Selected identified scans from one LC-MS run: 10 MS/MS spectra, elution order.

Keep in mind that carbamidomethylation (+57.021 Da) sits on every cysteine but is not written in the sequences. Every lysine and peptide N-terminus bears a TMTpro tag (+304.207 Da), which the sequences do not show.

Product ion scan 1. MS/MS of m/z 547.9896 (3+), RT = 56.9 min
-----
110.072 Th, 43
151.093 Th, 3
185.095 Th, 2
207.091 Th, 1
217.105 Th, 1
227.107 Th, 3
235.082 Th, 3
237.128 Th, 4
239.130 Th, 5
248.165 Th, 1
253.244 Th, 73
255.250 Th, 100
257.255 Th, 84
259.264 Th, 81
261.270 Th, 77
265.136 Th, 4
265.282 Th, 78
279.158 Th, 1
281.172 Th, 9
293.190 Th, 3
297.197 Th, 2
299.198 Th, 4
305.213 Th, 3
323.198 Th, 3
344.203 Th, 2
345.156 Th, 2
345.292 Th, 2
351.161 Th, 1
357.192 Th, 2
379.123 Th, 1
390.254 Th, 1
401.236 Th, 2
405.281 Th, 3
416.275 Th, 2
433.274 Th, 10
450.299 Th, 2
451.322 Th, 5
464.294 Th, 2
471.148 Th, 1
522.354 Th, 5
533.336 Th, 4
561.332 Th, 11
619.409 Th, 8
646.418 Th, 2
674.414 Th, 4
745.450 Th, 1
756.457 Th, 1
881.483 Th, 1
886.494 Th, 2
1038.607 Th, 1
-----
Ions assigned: {"y1": 451.322, "y2": 522.354, "y3": 619.409, "y4": 756.457, "b1": 433.274, "b2": 561.332, "b3": 674.414, "b5": 886.494, "a1": 405.281, "a2": 533.336, "a3": 646.418, "imm H": 110.072, "whole tag": 305.213}
Shortlist:
- QQLPDHPAK, probability 0.90

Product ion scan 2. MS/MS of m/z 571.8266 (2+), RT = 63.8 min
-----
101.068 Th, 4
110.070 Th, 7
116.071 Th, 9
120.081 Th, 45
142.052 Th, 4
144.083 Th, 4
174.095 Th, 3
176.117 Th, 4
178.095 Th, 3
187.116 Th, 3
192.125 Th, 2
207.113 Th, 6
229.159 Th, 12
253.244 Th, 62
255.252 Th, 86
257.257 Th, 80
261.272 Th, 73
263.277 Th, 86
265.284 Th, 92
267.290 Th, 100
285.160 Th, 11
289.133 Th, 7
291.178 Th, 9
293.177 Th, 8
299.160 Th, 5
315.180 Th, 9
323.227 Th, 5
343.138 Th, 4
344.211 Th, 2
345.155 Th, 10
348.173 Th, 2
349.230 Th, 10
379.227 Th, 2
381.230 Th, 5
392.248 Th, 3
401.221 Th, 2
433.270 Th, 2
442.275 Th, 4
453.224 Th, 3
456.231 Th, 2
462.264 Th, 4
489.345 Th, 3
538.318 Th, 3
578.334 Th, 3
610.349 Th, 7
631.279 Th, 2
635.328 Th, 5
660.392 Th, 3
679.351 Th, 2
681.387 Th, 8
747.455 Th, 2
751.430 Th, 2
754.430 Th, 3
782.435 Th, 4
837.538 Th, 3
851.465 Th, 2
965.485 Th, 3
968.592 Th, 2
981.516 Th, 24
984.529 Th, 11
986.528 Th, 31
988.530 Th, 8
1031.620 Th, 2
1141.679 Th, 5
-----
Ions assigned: {"y4": 462.264, "b1": 392.248, "b3": 610.349, "b4": 681.387, "b5": 782.435, "imm F": 120.081}
Shortlist:
- SFAATVSR, probability 0.90

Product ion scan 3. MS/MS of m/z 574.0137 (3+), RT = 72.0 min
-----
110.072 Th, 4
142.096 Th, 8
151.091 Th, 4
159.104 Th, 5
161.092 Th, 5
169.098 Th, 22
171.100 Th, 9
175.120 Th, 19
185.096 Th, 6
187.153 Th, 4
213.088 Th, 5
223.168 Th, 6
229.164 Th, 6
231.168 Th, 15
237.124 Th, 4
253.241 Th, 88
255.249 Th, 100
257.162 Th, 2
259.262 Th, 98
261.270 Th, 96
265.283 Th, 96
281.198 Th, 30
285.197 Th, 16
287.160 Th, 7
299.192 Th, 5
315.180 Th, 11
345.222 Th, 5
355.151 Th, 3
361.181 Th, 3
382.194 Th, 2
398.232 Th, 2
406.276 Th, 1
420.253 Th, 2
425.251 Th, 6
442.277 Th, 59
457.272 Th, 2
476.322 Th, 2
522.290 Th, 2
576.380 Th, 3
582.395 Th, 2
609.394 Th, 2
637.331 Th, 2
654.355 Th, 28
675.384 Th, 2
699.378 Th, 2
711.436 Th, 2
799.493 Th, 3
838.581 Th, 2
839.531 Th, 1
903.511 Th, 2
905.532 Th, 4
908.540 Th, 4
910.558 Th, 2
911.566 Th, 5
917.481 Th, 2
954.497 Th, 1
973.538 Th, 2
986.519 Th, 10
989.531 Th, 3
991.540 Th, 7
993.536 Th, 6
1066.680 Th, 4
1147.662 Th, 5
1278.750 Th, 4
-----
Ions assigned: {"y1": 175.120, "y3": 345.222, "y4": 442.277, "y6": 654.355, "b3^2+": 476.322, "b4": 1066.680, "b6": 1278.750, "y2-NH3": 257.162, "y4-NH3": 425.251, "y6-NH3": 637.331}
Shortlist:
- KTLDPDPAVR, probability 0.99

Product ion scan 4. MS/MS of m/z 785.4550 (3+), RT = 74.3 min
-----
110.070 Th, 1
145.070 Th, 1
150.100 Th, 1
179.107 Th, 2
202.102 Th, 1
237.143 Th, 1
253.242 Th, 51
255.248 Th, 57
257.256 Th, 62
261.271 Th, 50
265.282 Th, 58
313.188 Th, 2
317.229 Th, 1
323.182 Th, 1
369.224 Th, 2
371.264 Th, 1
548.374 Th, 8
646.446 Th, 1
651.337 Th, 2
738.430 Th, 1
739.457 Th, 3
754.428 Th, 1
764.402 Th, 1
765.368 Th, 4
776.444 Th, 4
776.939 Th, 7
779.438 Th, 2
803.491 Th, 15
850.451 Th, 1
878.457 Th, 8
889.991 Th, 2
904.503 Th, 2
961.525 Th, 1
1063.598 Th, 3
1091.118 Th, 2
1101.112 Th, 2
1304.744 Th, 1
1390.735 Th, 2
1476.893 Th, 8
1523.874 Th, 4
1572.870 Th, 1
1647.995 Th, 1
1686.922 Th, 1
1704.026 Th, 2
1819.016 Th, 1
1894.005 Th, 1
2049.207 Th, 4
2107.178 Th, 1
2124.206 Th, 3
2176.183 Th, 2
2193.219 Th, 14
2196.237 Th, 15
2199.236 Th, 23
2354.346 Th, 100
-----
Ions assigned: {"y2": 548.374, "y5": 803.491, "y9": 1476.893, "y12": 1704.026, "b4": 651.337, "b6": 765.368, "b7": 878.457, "b11^2+": 776.444, "precursor-H2O^3+": 779.438, "precursor": 2354.346, "b11^2+ iso1": 776.939}
Shortlist:
- GSSDGGLPSGKPSAPK, probability 0.90

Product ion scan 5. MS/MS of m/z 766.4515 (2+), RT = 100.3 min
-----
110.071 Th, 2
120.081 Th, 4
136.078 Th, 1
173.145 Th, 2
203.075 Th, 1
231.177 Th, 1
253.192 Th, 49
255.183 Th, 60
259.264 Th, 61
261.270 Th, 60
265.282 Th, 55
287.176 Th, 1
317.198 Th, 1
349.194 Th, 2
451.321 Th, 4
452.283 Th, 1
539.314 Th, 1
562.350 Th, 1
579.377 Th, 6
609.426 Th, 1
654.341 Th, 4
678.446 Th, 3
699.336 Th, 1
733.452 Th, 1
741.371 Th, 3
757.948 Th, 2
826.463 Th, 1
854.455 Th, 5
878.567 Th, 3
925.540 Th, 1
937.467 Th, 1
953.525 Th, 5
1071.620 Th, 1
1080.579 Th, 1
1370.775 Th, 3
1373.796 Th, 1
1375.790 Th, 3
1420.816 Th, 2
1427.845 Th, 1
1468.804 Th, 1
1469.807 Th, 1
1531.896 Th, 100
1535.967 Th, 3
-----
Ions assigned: {"y1": 451.321, "y2": 579.377, "y3": 678.446, "y5": 878.567, "b1": 452.283, "b2": 539.314, "b3": 654.341, "b4": 741.371, "b5": 854.455, "b6": 953.525, "y2-NH3": 562.350, "a5": 826.463, "precursor": 1531.896, "imm F": 120.081}
Shortlist:
- FSDSLVQK, probability 0.90

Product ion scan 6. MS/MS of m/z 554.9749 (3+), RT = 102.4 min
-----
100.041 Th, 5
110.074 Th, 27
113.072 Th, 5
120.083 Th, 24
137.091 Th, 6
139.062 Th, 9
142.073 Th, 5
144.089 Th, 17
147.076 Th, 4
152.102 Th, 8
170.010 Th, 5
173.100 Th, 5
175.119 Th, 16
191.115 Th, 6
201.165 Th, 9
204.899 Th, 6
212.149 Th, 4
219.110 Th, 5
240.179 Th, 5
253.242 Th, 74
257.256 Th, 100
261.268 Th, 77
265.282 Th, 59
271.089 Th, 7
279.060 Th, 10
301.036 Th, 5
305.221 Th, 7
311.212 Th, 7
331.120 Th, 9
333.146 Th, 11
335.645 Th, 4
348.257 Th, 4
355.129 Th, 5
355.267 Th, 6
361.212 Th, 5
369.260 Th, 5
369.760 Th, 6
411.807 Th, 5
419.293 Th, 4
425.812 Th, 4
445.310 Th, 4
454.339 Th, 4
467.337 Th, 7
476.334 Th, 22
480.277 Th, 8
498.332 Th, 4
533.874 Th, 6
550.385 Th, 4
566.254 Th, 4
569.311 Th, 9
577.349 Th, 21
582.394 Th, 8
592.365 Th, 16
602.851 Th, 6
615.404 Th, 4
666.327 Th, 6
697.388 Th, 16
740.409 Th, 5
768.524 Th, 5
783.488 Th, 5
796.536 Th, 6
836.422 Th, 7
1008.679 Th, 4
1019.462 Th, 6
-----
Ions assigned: {"y1": 175.119, "y5": 577.349, "b3": 592.365, "b5": 836.422, "y6-NH3": 697.388, "imm H": 110.074, "imm F": 120.083}
Shortlist:
- SSIEDIHAFAIR, probability 0.90

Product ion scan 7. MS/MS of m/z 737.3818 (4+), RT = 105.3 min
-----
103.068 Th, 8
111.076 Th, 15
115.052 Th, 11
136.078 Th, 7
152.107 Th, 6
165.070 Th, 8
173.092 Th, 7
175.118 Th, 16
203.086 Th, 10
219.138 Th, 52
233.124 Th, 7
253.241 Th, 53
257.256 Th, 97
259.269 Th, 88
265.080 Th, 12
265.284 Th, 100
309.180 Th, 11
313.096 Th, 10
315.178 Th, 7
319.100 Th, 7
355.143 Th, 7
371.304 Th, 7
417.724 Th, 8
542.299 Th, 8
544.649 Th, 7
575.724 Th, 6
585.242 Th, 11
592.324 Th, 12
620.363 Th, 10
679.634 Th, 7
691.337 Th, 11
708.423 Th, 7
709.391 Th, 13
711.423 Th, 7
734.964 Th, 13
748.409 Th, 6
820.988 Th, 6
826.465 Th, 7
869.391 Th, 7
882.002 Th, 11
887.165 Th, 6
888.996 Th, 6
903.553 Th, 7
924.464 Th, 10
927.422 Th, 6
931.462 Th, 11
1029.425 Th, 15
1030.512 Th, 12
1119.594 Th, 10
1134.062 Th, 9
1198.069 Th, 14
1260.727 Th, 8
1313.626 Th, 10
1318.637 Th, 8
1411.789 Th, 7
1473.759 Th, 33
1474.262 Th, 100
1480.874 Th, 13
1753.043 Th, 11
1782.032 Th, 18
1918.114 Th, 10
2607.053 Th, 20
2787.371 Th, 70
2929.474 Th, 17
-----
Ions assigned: {"y1": 175.118, "y7": 869.391, "y8": 1029.425, "b3": 592.324, "b12": 1918.114, "b14^2+": 1119.594, "b11-H2O^2+": 882.002, "precursor^2+": 1473.759, "imm Y": 136.078, "precursor^2+ iso1": 1474.262}
Shortlist:
- SEAVDKIQSTLHCCGVTNYR, probability 0.90

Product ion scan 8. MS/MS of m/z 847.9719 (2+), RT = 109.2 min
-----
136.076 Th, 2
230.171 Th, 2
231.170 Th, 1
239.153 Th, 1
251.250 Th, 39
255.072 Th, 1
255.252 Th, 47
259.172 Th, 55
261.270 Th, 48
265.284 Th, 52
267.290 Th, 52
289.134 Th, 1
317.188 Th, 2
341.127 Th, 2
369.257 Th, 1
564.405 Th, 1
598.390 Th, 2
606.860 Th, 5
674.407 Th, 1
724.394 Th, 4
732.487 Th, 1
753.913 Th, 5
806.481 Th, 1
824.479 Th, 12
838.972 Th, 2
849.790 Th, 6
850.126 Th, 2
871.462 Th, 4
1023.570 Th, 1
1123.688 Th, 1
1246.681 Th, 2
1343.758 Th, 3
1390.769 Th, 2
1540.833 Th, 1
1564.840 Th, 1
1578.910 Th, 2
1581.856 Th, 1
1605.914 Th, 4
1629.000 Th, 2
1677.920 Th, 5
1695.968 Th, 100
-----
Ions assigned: {"y2": 598.390, "y4": 824.479, "b3": 724.394, "b4": 871.462, "y4-H2O": 806.481, "precursor-H2O^2+": 838.972, "imm Y": 136.076}
Shortlist:
- YQQFPEFK, probability 0.90

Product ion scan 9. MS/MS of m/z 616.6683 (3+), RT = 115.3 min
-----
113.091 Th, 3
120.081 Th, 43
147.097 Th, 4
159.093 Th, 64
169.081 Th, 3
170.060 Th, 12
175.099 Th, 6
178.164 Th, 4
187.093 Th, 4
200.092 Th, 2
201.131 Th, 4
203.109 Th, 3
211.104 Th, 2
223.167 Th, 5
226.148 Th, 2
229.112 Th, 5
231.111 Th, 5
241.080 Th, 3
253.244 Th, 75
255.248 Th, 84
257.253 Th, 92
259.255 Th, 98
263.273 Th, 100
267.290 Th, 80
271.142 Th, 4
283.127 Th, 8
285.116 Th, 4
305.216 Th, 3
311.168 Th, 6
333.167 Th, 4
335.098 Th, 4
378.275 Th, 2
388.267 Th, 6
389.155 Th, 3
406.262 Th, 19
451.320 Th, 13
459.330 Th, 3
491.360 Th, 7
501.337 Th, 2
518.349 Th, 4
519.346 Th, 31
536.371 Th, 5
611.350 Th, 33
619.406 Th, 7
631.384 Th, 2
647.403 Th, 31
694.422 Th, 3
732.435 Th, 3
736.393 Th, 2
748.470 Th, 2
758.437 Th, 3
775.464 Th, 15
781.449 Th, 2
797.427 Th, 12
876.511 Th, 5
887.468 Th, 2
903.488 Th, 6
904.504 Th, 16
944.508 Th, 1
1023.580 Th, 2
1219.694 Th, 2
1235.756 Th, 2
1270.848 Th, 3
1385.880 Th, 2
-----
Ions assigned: {"y1": 451.320, "y2": 611.350, "y3": 797.427, "b1": 406.262, "b2": 519.346, "b3": 647.403, "b4": 775.464, "b5": 904.504, "b2-H2O": 501.337, "b4-NH3": 758.437, "a3": 619.406, "a5": 876.511, "imm F": 120.081, "imm W": 159.093, "whole tag": 305.216}
Shortlist:
- TLQQEFWCK, probability 0.99

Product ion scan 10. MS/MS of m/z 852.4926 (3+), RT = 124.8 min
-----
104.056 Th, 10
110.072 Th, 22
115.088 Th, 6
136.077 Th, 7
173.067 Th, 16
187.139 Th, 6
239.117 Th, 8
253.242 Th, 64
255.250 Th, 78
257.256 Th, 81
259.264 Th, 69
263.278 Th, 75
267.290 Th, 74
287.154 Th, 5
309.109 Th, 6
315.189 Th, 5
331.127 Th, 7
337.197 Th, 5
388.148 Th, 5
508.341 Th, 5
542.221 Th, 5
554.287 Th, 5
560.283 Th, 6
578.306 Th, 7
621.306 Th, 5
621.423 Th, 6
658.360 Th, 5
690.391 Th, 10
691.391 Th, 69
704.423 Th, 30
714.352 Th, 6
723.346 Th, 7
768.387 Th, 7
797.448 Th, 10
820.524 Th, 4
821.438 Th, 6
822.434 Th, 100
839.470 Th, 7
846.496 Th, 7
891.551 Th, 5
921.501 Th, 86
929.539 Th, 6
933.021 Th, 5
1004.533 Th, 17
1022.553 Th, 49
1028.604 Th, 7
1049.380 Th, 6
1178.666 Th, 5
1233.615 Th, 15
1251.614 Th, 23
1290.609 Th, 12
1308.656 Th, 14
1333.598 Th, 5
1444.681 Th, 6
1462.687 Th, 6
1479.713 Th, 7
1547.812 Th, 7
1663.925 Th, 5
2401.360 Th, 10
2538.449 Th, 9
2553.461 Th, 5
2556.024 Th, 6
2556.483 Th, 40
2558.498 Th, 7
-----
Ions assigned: {"y2": 508.341, "y3": 621.423, "y5": 820.524, "y6": 891.551, "y9": 1178.666, "y10^2+": 658.360, "b5": 704.423, "b7": 929.539, "b8": 1028.604, "b13^2+": 797.448, "precursor-H2O^3+": 846.496, "imm H": 110.072}
Shortlist:
- AASGLPQVLVHTDAAQALGK, probability 0.90

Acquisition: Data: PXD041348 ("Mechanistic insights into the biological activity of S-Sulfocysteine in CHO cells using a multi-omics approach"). Source organism: Cricetulus griseus. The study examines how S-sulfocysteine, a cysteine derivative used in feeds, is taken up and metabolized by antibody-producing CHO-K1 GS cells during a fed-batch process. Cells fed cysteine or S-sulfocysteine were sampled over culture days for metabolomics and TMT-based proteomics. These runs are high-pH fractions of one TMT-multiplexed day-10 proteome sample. Sample conditions: run type: fraction series; strain: CHO-K1 GS; material: cells; extract: tryptic peptides, high pH reversed-phase fraction; fraction: fraction 3. Peptides were produced with trypsin as the protease. Acquisition instrument: timsTOF Pro.